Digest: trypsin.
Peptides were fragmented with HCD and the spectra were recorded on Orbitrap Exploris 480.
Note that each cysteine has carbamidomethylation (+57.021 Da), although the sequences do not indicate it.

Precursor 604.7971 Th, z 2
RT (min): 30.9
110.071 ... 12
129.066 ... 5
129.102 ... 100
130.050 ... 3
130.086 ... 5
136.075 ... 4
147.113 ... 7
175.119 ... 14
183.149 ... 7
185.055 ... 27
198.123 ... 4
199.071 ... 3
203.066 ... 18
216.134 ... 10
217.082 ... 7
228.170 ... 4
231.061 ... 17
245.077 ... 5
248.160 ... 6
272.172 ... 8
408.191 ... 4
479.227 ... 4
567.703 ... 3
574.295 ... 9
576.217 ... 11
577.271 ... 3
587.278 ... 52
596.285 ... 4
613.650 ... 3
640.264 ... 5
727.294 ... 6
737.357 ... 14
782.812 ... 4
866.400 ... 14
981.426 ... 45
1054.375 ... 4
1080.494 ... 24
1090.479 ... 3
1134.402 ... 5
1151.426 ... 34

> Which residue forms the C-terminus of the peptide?
R, arginine.

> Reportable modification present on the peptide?
No.

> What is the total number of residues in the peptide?
10 amino acid residues.

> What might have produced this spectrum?
KVDEYGNVER
Confidence: firm, 99%

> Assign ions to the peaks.
Y immonium at 136.08, y1+ at 175.12, b2+ at 228.17, y5+ at 574.30, p-NH3++ at 596.29, y6+ at 737.36, y7+ at 866.40, y8+ at 981.43, y9+ at 1080.49

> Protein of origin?
Maturation protein (MAT1, Q42447, Glycine max), residues 14 to 23 (not unique: other genes encoding it, 3).

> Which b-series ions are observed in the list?
b2.

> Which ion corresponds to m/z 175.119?
The ion at m/z 175.119 is y1+, corresponding to the last residue (R), charge 1+.